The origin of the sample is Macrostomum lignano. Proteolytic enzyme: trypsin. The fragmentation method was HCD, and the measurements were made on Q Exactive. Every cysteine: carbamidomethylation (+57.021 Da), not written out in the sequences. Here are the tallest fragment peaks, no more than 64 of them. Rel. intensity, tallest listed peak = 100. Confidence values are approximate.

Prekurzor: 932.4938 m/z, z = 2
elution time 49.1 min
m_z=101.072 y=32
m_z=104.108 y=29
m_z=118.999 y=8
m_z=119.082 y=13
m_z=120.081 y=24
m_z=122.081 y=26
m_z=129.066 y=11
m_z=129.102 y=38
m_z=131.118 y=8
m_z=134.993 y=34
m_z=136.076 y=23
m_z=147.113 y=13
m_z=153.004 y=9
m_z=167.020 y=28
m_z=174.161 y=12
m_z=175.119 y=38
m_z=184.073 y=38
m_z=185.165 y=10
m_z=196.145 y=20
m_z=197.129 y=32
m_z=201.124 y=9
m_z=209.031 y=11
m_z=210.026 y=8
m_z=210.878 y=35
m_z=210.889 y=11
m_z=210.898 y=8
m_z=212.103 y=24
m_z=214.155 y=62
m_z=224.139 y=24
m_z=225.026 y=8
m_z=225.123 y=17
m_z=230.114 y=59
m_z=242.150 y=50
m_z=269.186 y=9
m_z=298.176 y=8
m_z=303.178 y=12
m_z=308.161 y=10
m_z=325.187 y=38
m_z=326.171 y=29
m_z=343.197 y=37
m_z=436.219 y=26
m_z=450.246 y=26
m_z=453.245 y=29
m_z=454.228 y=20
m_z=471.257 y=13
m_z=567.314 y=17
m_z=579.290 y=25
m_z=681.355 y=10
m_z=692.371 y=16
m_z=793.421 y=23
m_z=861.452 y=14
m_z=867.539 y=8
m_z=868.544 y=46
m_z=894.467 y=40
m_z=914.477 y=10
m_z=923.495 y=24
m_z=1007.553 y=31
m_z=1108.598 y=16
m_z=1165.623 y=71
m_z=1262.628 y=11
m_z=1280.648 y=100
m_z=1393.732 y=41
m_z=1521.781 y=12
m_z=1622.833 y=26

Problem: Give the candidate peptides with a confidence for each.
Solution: QLTQIDGTLTTIEFQR
Confidence: 99%

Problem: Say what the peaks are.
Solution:
ion	m/z
y1 +R	175.119
y2 +Q	303.178
y3 +F	450.246
y4 +E	579.290
y5 +I	692.371
y6 +T	793.421
y7 +T	894.467
y8 +L	1007.553
y9 +T	1108.598
y10 +G	1165.623
y11 +D	1280.648
y12 +I	1393.732
y13 +Q	1521.781
y14 +T	1622.833
b2 +QL	242.150
b3 +T	343.197
b4 +Q	471.257
y11-H2O	1262.628
b2-H2O	224.139
b2-NH3	225.123
b3-H2O	325.187
b3-NH3	326.171
b4-H2O	453.245
b4-NH3	454.228
b5-NH3	567.314
b6-H2O	681.355
a1	101.072
a2	214.155
parent-H2O++	923.495
internal-TQ-H2O	212.103
internal-TQ	230.114
immonium F	120.081

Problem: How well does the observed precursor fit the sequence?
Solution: Taking 932.4942 as the calculated m/z, the error equals -0.4 ppm.